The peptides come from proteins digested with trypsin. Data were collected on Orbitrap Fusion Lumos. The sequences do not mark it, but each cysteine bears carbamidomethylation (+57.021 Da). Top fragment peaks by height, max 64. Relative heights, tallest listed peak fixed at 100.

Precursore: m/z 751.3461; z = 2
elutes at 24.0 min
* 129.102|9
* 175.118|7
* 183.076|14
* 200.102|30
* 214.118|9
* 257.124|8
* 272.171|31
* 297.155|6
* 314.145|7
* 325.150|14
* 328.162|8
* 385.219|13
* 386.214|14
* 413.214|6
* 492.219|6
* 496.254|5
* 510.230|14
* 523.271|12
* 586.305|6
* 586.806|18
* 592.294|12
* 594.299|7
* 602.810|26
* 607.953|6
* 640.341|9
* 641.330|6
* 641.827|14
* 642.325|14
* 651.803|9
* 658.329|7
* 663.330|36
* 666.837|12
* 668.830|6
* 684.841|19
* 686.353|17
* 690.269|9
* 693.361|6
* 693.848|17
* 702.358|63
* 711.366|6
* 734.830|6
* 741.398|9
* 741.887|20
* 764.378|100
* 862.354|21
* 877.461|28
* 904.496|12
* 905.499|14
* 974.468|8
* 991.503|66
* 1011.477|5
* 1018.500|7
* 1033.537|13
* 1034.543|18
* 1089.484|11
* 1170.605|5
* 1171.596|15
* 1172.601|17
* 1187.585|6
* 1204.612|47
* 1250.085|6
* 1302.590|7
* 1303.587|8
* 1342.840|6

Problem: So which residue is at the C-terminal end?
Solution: R, arginine.

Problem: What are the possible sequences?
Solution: AQGGVNITAS(+79.97)HNPR [99%]

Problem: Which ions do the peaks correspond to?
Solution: 175.118: y1 | 183.076: b2-NH3 | 200.102: b2 | 214.118: internal VN | 257.124: b3 | 272.171: y2 | 314.145: b4 | 328.162: internal GGVN | 385.219: a5 | 386.214: y3 | 413.214: b5 | 496.254: y9-H3PO4^2+ | 510.230: b6-NH3 | 523.271: y4 | 592.294: y5-H3PO4 | 602.810: y12-H3PO4^2+ | 640.341: b7 | 651.803: y12^2+ | 663.330: y6-H3PO4 | 666.837: y13-H3PO4^2+ | 690.269: y5 | 702.358: precursor-H3PO4^2+ | 764.378: y7-H3PO4 | 862.354: y7 | 877.461: y8-H3PO4 | 991.503: y9-H3PO4 | 1018.500: b11-H3PO4 | 1089.484: y9 | 1204.612: y12-H3PO4 | 1302.590: y12 | 1303.587: y12 13C